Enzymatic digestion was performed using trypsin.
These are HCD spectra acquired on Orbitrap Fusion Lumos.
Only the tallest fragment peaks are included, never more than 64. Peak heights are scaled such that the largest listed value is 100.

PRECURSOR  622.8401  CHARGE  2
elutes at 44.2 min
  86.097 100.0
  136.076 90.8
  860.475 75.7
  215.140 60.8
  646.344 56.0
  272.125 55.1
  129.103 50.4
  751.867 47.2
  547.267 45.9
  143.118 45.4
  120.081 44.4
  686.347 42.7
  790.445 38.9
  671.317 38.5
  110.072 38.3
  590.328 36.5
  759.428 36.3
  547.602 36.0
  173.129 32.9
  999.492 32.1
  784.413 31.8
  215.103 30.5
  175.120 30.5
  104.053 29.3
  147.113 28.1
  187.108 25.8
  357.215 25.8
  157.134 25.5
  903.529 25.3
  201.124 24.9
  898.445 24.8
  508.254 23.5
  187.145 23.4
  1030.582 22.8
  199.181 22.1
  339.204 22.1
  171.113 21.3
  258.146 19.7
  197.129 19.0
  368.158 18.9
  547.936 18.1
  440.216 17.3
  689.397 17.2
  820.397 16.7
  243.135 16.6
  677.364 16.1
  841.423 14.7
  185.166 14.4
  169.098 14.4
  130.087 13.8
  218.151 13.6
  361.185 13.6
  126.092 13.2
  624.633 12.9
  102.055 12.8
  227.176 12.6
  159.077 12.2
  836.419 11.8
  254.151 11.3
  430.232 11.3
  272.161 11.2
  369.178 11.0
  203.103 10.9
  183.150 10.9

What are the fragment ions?
y1+ +K at 147.113 | y6+ at 646.344 | y7+ +L at 759.428 | y8+ +T at 860.475 | y10+ +GL at 1030.582 | b2+ +VD at 215.103 | b3+ +G at 272.125 | y1-H2O+ at 129.103 | y1-NH3+ at 130.087 | y2-H2O+ at 258.146 | a2+ at 187.108 | internal GLT-H2O at 254.151 | internal GLT at 272.161 | Imm-L/I at 86.097 | Imm-E at 102.055

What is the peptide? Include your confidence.
VDGLTLGEAIEK
Certainty: almost certain

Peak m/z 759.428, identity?
Ion y7+ is the peak at m/z 759.428: the last 7 residues (LGEAIEK), charge 1+.

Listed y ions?
y1, y6, y7, y8 and y10.